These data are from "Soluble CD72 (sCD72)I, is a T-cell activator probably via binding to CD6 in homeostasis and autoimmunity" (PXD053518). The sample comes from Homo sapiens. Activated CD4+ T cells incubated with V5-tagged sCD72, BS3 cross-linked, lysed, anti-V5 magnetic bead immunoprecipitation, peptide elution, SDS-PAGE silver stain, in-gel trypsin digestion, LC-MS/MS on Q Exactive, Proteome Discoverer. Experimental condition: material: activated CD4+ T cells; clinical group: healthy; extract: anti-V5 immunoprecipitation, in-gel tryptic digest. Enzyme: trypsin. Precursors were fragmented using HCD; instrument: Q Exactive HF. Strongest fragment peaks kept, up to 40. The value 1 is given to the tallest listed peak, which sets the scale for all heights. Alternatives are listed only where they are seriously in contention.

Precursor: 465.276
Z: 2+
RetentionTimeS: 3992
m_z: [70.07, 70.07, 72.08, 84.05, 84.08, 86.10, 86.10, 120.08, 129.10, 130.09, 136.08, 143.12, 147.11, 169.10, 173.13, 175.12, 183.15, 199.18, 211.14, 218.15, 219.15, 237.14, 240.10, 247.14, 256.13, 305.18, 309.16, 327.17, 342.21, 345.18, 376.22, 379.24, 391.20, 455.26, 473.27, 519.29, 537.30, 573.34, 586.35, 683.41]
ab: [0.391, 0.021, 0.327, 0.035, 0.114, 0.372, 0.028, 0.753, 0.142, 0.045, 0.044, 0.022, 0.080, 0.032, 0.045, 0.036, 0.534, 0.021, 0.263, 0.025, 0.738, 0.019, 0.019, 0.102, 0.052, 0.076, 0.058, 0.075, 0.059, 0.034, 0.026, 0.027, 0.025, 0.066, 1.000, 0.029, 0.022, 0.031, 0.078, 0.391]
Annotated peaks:
70.07: imm. P
72.08: imm. V
84.08: imm. K-17
86.10: imm. L/I
120.08: imm. F
129.10: y1-18
130.09: y1-17
147.11: y1
169.10: int(PA)
183.15: int(PL-28)
211.14: int(PL)
218.15: y2
219.15: a2
237.14: y5^2
247.14: b2
256.13: int(PAS)
305.18: y3
327.17: int(PASA)
342.21: y7^2
376.22: y4
379.24: int(PLPA)
455.26: y5-18
473.27: y5
537.30: int(PLPASA)
586.35: y6
683.41: y7
Hits: {"FVPLPASAK": 0.99}
Modifications: none
Cleavages seen: 7 of 8
Taxon: Homo sapiens
Measured neutral mass: 928.537 Da